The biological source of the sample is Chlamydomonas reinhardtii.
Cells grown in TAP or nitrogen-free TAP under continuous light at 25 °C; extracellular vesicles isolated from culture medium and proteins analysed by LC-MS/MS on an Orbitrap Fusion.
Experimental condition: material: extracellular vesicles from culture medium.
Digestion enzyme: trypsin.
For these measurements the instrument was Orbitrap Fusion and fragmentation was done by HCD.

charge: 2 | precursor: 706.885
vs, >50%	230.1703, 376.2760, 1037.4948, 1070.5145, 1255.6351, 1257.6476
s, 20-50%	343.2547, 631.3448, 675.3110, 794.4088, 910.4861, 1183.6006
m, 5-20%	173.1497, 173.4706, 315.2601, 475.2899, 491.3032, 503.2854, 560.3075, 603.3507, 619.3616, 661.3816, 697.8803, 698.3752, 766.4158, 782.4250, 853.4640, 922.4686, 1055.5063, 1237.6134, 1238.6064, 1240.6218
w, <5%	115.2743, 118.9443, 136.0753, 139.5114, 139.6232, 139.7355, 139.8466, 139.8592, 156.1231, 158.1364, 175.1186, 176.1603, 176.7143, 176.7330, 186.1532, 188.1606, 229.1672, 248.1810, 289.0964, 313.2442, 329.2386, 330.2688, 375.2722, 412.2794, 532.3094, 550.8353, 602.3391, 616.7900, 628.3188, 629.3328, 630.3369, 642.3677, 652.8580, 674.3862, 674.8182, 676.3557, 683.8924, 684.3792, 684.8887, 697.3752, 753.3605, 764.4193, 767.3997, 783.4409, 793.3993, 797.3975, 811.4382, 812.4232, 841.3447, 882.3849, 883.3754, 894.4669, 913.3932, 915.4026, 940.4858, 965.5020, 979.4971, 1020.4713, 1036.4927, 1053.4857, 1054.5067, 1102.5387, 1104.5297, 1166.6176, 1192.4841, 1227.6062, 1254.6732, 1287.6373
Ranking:
#1 [+229.1629]-LC[+57.0215]GAYQDK[+229.1629] 99%
Mods: a TMT 6/10/11-plex tag on the N-terminus, carbamidomethylation on C2 and a TMT 6/10/11-plex tag on K8 | Calculated mass: 1411.7535 Da | Share of listed intensity explained: 57% | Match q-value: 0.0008 | From protein: cGMP-dependent protein kinase (CPKG1, Q695H0) | Neutral mass: 1411.755 Da
Matched peaks:
* 136.08 = immonium Y
* 230.17 = intact tag
* 289.10 = int C[+57.0215]GA
* 315.26 = a1
* 343.25 = b1
* 376.28 = y1
* 475.29 = a2
* 491.30 = y2
* 503.29 = b2
* 532.31 = a3
* 560.31 = b3
* 602.34 = y3-NH3
* 603.35 = a4
* 619.36 = y3
* 631.34 = b4
* 697.88 = precursor-H2O^2
* 698.38 = precursor-NH3^2
* 764.42 = y4-H2O
* 766.42 = a5
* 782.43 = y4
* 794.41 = b5
* 853.46 = y5
* 894.47 = a6
* 910.49 = y6
* 922.47 = b6
* 1020.47 = b7-NH3
* 1037.49 = b7
* 1053.49 = y7-NH3
* 1070.51 = y7